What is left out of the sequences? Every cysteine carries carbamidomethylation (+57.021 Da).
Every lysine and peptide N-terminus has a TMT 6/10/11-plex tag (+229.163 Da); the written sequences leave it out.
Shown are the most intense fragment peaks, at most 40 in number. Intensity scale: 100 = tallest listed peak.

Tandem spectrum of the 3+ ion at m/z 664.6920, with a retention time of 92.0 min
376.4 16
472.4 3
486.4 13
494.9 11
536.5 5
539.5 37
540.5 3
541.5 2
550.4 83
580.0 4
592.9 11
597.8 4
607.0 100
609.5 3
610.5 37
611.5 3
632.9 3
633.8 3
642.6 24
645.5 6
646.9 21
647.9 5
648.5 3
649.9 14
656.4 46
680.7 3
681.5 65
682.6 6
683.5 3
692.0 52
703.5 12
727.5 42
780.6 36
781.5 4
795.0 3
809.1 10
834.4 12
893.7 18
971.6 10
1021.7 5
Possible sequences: {"TN[+0.9840]EQMHQLVAAYK": "60%", "TNEQ[+0.9840]MHQLVAAYK": "35%"}
Localization is not certain.
Species: Homo sapiens
Precursor neutral mass: 1991.054 Da
Marked peaks (best match): 376.4: y1; 486.4: b6++; 539.5: y2; 540.5: y2 isotope; 550.4: b7++; 580.0: y8++; 597.8: b8-H2O++; 607.0: b8++; 610.5: y3; 611.5: y3 isotope; 645.5: y9++; 656.4: b9++; 681.5: y4; 682.6: y4 isotope; 692.0: b10++; 703.5: b4; 727.5: b11++; 780.6: y5; 781.5: y5 isotope; 809.1: b12++; 834.4: b5; 893.7: y6; 971.6: b6; 1021.7: y7

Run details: Sample origin: Homo sapiens. Recorded for this sample: run type: fraction series; strain: Jurkat; material: cells; health: T-cell acute lymphoblastic leukemia cell line; time: 4 hours; tmt channels: vehicle (DMSO) x3, ALV1 1 µM, ALV2 1 µM; fraction: 21. The proteins underwent trypsin digestion. For these measurements the instrument was Orbitrap Fusion Lumos and fragmentation was done by CID. Fragment m/z values are accurate only to about 0.5.